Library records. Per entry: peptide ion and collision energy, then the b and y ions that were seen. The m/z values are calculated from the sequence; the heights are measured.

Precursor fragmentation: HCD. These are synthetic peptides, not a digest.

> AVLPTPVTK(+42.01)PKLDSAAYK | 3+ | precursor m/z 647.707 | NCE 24
MZ = 171.113 relInt = 17 id = b(2); MZ = 284.197 relInt = 8 id = b(3); MZ = 730.411 relInt = 38 id = y(13)(2+); MZ = 780.935 relInt = 8 id = y(14)(2+); MZ = 829.462 relInt = 100 id = y(15)(2+)
MZ = 886.004 relInt = 16 id = y(16)(2+); MZ = 992.541 relInt = 2 id = y(9)

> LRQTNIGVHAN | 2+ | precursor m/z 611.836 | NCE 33
MZ = 133.061 relInt = 5 id = y(1); MZ = 204.098 relInt = 6 id = y(2); MZ = 270.192 relInt = 4 id = b(2); MZ = 341.157 relInt = 42 id = y(3); MZ = 392.227 relInt = 5 id = b(7)(2+)
MZ = 440.225 relInt = 3 id = y(4); MZ = 441.761 relInt = 3 id = b(8)(2+); MZ = 497.247 relInt = 8 id = y(5); MZ = 499.299 relInt = 1 id = b(4); MZ = 510.291 relInt = 100 id = b(9)(2+)
MZ = 545.809 relInt = 43 id = b(10)(2+); MZ = 610.331 relInt = 2 id = y(6); MZ = 613.342 relInt = 6 id = b(5); MZ = 726.426 relInt = 7 id = b(6); MZ = 783.447 relInt = 15 id = b(7)
MZ = 882.516 relInt = 72 id = b(8); MZ = 953.480 relInt = 1 id = y(9); MZ = 1019.574 relInt = 4 id = b(9)

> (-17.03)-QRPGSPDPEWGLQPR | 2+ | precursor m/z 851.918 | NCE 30
MZ = 175.119 relInt = 1 id = y(1); MZ = 268.140 relInt = 17 id = b(2); MZ = 272.172 relInt = 5 id = y(2); MZ = 400.230 relInt = 2 id = y(3); MZ = 491.759 relInt = 1 id = y(8)(2+)
MZ = 509.247 relInt = 2 id = b(5); MZ = 570.336 relInt = 2 id = y(5); MZ = 595.765 relInt = 1 id = b(11)(2+); MZ = 597.799 relInt = 2 id = y(10)(2+); MZ = 718.352 relInt = 5 id = y(13)(2+)
MZ = 721.326 relInt = 100 id = b(7); MZ = 756.415 relInt = 9 id = y(6); MZ = 947.422 relInt = 6 id = b(9); MZ = 982.510 relInt = 95 id = y(8); MZ = 1133.501 relInt = 1 id = b(10)
MZ = 1190.522 relInt = 2 id = b(11); MZ = 1194.590 relInt = 5 id = y(10); MZ = 1303.607 relInt = 2 id = b(12); MZ = 1431.665 relInt = 5 id = b(13); MZ = 1435.696 relInt = 7 id = y(13)

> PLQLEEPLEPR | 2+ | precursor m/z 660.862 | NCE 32
MZ = 175.119 relInt = 3 id = y(1); MZ = 211.144 relInt = 42 id = b(2); MZ = 272.172 relInt = 69 id = y(2); MZ = 306.179 relInt = 6 id = y(5)(2+); MZ = 339.203 relInt = 85 id = b(3)
MZ = 401.214 relInt = 6 id = y(3); MZ = 452.287 relInt = 16 id = b(4); MZ = 514.298 relInt = 3 id = y(4); MZ = 555.793 relInt = 4 id = y(9)(2+); MZ = 581.329 relInt = 12 id = b(5)
MZ = 611.351 relInt = 94 id = y(5); MZ = 710.372 relInt = 11 id = b(6); MZ = 740.394 relInt = 49 id = y(6); MZ = 869.436 relInt = 85 id = y(7); MZ = 920.509 relInt = 2 id = b(8)
MZ = 982.520 relInt = 100 id = y(8); MZ = 1049.551 relInt = 4 id = b(9); MZ = 1110.579 relInt = 67 id = y(9); MZ = 1223.663 relInt = 18 id = y(10)

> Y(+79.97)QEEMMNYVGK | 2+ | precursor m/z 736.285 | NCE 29
MZ = 147.113 relInt = 30 id = y(1); MZ = 204.134 relInt = 58 id = y(2); MZ = 303.203 relInt = 29 id = y(3); MZ = 372.096 relInt = 71 id = b(2); MZ = 466.266 relInt = 30 id = y(4)
MZ = 501.138 relInt = 21 id = b(3); MZ = 580.309 relInt = 23 id = y(5); MZ = 711.349 relInt = 46 id = y(6); MZ = 842.390 relInt = 43 id = y(7); MZ = 971.432 relInt = 46 id = y(8)
MZ = 1100.475 relInt = 100 id = y(9)

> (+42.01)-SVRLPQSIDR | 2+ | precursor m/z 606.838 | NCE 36
MZ = 175.119 relInt = 100 id = y(1); MZ = 229.118 relInt = 4 id = b(2); MZ = 290.146 relInt = 5 id = y(2); MZ = 298.182 relInt = 1 id = b(5)(2+); MZ = 358.190 relInt = 12 id = y(6)(2+)
MZ = 362.211 relInt = 3 id = b(6)(2+); MZ = 385.219 relInt = 34 id = b(3); MZ = 403.230 relInt = 3 id = y(3); MZ = 405.727 relInt = 2 id = b(7)(2+); MZ = 414.732 relInt = 3 id = y(7)(2+)
MZ = 490.262 relInt = 8 id = y(4); MZ = 492.783 relInt = 3 id = y(8)(2+); MZ = 498.303 relInt = 16 id = b(4); MZ = 542.317 relInt = 5 id = y(9)(2+); MZ = 595.356 relInt = 1 id = b(5)
MZ = 618.321 relInt = 4 id = y(5); MZ = 715.373 relInt = 68 id = y(6); MZ = 723.415 relInt = 12 id = b(6); MZ = 810.447 relInt = 15 id = b(7); MZ = 828.457 relInt = 22 id = y(7)
MZ = 923.531 relInt = 6 id = b(8); MZ = 1038.558 relInt = 40 id = b(9)